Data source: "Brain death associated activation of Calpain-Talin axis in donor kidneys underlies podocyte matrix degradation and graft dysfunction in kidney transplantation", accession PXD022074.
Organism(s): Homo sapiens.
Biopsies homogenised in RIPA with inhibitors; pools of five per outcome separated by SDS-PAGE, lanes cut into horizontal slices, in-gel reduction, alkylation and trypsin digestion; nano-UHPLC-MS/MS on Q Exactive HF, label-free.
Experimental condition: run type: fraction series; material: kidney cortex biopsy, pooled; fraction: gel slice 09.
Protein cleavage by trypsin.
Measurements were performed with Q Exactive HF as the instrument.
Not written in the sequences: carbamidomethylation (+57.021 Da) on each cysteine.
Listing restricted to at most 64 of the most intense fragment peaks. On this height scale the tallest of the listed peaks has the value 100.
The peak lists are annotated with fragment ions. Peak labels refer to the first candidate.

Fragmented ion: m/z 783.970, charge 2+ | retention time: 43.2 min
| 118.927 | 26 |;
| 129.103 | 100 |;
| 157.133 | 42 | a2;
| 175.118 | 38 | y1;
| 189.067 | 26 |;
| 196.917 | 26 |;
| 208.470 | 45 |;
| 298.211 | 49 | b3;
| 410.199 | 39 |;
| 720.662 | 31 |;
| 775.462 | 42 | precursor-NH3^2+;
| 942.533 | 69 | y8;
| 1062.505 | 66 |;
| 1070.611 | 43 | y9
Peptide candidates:
- ALLAQKQEVLGQLR (0.90)
Chemical formula: C69H123N21O20 | Calculated mass: 1565.9253 Da | Share of listed intensity explained: 44% | Bond coverage: 4 of 13 | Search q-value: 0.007 | From protein: E3 ubiquitin-protein ligase TRIM56 (TRIM56, Q9BRZ2) | Location: 265-278 | Organism: Homo sapiens